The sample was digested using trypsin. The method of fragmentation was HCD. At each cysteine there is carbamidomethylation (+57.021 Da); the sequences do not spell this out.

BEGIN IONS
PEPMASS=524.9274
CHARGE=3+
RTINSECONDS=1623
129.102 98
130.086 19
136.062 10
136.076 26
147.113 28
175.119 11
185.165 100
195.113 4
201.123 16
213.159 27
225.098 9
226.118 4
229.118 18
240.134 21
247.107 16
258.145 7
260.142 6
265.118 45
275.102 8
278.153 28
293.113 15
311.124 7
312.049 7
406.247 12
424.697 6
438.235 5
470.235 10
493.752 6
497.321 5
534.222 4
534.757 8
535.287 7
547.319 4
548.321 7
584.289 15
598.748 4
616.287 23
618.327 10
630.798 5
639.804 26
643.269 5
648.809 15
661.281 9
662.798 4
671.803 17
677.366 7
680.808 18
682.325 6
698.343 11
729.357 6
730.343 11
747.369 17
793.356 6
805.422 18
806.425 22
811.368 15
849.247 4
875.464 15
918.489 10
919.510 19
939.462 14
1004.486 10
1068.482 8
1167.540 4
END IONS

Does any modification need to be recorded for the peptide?
Yes; oxidation on M8.

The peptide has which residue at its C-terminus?
The residue is lysine (K).

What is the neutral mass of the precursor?
Taking the proton mass 1.00728 off the m/z and then multiplying by 3 gives 1571.760 Da.

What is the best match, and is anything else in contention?
IVEYEKEM[+15.9949]EKMK, secure, 99%

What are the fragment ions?
a2 (185.165) | y1-H2O (129.102) | int EY-CO (265.118) | y1 (147.113) | y2 (278.153) | b2 (213.159) | b10-NH3 2+ (639.804) | Imm-Y (136.076) | y9 2+ (616.287) | int EK-H2O (240.134) | y1-NH3 (130.086) | int VE (229.118) | y10 2+ (680.808) | y6-CH4SO (747.369) | y10-H2O 2+ (671.803) | int VE-CO (201.123) | y6 (811.368) | y7-CH4SO (875.464) | int EY (293.113) | y9-CH4SO 2+ (584.289) | y10-CH4SO 2+ (648.809) | y7 (939.462) | y3 (406.247) | y11-CH4SO 2+ (698.343) | y11 2+ (730.343) | y7 2+ (470.235) | y5-CH4SO (618.327) | int EY-H2O (275.102) | y8 2+ (534.757) | y4 (535.287) | int EK (258.145) | y6-H2O (793.356) | y5 (682.325) | y2-H2O (260.142) | y7-CH4SO 2+ (438.235) | int EKEM[+15.9949] (534.222) | y3-NH3 2+ (195.113)